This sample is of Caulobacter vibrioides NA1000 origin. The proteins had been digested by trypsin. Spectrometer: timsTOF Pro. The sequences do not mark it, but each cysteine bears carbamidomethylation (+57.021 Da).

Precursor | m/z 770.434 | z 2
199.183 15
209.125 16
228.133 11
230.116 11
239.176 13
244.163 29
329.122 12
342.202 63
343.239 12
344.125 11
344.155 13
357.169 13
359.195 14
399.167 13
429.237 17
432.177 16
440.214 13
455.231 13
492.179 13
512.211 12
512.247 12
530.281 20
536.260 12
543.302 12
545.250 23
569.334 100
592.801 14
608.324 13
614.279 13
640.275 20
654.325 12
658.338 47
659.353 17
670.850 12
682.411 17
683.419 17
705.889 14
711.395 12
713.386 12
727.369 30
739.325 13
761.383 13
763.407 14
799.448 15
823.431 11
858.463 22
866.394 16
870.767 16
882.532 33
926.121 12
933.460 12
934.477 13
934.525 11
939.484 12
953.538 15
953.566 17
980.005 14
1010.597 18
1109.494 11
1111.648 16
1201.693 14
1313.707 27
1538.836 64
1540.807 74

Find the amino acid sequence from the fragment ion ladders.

In neutral form, the 2+ precursor at m/z 770.434 has a mass of 1538.853 Da.

The y-ion series, read from the C-terminus, with a start of 19.018 (water plus a proton):
y2 244.163: +225.145 = a gap that may be K + P (this step gives no order)
y3 343.239: +99.076 = V
y5 569.334: +226.095 = a gap that may be E + P (this step gives no order)
y6 682.411: +113.077 = L/I
y8 882.532: +200.121 = a gap that may be L/I + S, or T + V (this step gives no order)
y9 953.566: +71.034 = A
y10 1010.597: +57.031 = G
y11 1111.648: +101.051 = T
y13 1313.707: +202.059 = a gap that may be A + M, or D + S (this step gives no order)
From the final y ion to the whole peptide (MH+): 226.15 = perhaps L/I + L/I

We read the b series from the N-terminus, starting from a proton (1.007):
b? 342.202: +341.195 = a stretch that the mass alone does not identify
b? 429.237: +87.035 = S
b? 530.281: +101.044 = T
b? 658.338: +128.057 = a gap that may be Q, or A + G (this step gives no order)
b? 858.463: +200.125 = a gap that may be L/I + S, or T + V (this step gives no order)

Between the cleavages of b 342.202 and y 1313.707, by the precursor mass: 115.04 = D

From these steps alone: [226.15 Da]DSTGA[200.125 Da]L[226.095 Da]V[225.145 Da]. Leu and Ile weigh the same, so both are written L.

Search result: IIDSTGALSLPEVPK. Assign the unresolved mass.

The gap of 226.15 is II, calculated 226.168.
The gap of 200.125 is LS, calculated 200.116.
The gap of 226.095 is PE, calculated 226.095.
The gap of 225.145 is PK, calculated 225.148.
The peptide's calculated mass is 1538.856 Da.

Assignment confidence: 99%
Assignments: 244.16 (y2); 343.24 (y3); 569.33 (y5); 682.41 (y6); 882.53 (y8); 953.57 (y9); 1010.60 (y10); 1111.65 (y11); 1313.71 (y13); 342.20 (b3); 429.24 (b4); 530.28 (b5); 658.34 (b7); 858.46 (b9); 953.54 (b10-H2O); 199.18 (a2); 230.12 (internal TGA)